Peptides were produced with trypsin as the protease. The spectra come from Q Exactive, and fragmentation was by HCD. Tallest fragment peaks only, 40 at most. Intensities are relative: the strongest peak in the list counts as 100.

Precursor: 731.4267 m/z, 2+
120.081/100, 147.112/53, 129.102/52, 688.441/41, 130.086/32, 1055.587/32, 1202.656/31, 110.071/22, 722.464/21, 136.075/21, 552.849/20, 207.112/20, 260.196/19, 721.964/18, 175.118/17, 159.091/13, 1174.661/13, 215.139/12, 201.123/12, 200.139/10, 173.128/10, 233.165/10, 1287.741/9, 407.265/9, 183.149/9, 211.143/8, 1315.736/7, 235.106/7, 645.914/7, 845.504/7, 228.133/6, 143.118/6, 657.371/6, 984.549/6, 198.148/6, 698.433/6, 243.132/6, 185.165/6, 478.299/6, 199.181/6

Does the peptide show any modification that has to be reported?
No, there is none to report.

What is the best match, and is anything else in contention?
{"LEDIRFPIAFIK": "99%"}

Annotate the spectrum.
147.11 -> y1; 260.20 -> y2; 407.27 -> y3; 478.30 -> y4; 688.44 -> y6; 552.85 -> y9++; 243.13 -> b2; 984.55 -> b8; 1055.59 -> b9; 1202.66 -> b10; 1315.74 -> b11; 129.10 -> y1-H2O; 130.09 -> y1-NH3; 215.14 -> a2; 1174.66 -> a10; 1287.74 -> a11; 183.15 -> internal PI-CO; 211.14 -> internal PI; 120.08 -> imm(F)

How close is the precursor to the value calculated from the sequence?
The computed m/z is 731.4268; the error is therefore -0.2 ppm.